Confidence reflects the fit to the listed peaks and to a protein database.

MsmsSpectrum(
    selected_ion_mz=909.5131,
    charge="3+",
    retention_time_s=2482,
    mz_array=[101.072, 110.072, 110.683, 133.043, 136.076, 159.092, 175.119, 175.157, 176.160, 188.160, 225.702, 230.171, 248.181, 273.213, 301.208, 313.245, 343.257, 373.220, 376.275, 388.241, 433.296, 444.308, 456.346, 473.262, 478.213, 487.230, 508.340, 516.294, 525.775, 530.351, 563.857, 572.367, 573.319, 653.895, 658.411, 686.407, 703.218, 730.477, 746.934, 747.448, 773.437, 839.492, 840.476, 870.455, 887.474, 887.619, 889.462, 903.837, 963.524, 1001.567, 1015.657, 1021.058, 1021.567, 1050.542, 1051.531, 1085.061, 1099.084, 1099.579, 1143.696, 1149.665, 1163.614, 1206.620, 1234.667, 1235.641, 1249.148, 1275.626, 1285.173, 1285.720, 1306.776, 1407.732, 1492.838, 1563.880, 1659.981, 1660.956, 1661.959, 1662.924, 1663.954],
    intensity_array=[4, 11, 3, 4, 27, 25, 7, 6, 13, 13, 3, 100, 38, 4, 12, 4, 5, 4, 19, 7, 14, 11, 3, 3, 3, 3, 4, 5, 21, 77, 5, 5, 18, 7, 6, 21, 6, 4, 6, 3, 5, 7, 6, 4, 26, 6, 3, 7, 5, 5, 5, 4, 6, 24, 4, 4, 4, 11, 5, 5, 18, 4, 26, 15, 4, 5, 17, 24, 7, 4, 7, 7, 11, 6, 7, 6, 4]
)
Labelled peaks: y1 at 376.28, y2 at 433.30, y3 at 530.35, y4 at 887.62, y4++ at 444.31, y5 at 1015.66, y5++ at 508.34, y6++ at 572.37, y7 at 1306.78, y7++ at 653.90, y8++ at 746.93, y9 at 1563.88, y13++ at 1021.06, b1 at 301.21, b2 at 388.24, b3 at 516.29, b4 at 573.32, b5 at 686.41, b6 at 773.44, b7 at 887.47, b8 at 1050.54, b9 at 1163.61, b10 at 1234.67, b15++ at 1099.08, y6-NH3++ at 563.86, y10-NH3 at 1659.98, b7-NH3 at 870.46, a1 at 273.21, a5 at 658.41, prec-NH3+++ at 903.84, Q immonium at 101.07, Y immonium at 136.08, W immonium at 159.09, cleaved tag at 230.17, y13++ iso1 at 1021.57, b15++ iso1 at 1099.58
Peptide candidates:
* (tmt)-ASQGISNYLAWYQQK(tmt)PGK(tmt) (99%)
PTMs: a TMT 6/10/11-plex tag on the N-terminus, a TMT 6/10/11-plex tag on K15 and a TMT 6/10/11-plex tag on K18
Chemical formula: C117[13C]12H199N28[15N]3O33
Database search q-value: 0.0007
Source protein: Immunoglobulin kappa variable 1-27 (IGKV1-27, A0A075B6S5)
Observed mass: 2725.517 Da

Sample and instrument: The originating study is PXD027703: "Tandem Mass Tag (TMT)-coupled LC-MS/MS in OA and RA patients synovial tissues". Origin (species): Homo sapiens. The digestion used trypsin. The fragmentation method was HCD, and the measurements were made on Q Exactive.